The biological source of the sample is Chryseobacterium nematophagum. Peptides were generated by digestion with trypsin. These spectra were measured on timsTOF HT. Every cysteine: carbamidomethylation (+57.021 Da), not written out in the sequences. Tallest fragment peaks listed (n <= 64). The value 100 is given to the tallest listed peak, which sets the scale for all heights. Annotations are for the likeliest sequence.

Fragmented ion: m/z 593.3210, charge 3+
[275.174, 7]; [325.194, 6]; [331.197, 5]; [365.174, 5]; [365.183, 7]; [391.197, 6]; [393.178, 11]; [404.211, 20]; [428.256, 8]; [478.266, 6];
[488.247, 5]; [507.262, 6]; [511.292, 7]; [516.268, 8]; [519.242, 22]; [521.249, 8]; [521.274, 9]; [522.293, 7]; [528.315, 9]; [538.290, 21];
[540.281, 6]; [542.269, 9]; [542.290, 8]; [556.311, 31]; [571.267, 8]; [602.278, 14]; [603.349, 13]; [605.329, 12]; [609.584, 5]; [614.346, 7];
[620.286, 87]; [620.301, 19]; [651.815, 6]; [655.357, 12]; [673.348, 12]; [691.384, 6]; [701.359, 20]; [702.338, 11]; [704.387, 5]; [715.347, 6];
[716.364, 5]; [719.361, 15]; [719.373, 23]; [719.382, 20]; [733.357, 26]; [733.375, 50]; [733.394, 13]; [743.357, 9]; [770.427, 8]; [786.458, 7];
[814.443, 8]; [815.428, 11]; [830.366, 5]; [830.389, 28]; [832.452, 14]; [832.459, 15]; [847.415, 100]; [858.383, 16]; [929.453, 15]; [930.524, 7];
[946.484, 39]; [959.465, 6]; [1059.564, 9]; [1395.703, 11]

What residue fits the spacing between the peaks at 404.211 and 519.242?
The observed gap, 115.031, agrees with the residue mass of aspartate (D), 115.027.

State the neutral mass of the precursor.
The calculation (m/z − 1.00728) × 3 returns 1776.941 Da.

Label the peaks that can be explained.
847.42 -> y8, 620.29 -> y6, 733.38 -> y7, 946.48 -> y9, 556.31 -> b6, 830.39 -> y8-17, 719.37 -> b7, 519.24 -> y5, 404.21 -> y4, 701.36 -> b7-18, 832.46 -> b8, 929.45 -> y9-17, 602.28 -> y6-18, 832.45 -> y16(2+), 702.34 -> b7-17, 815.43 -> b8-17, 393.18 -> int TGAY, 1059.56 -> y10, 528.32 -> a6, 814.44 -> b8-18, 428.26 -> b4, 275.17 -> y3

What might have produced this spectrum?
1. NLVTGAYLVNITDEAGK - 99%

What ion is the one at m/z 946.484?
The signal at m/z 946.484 is annotated y9: the last 9 residues (VNITDEAGK), charge 1+.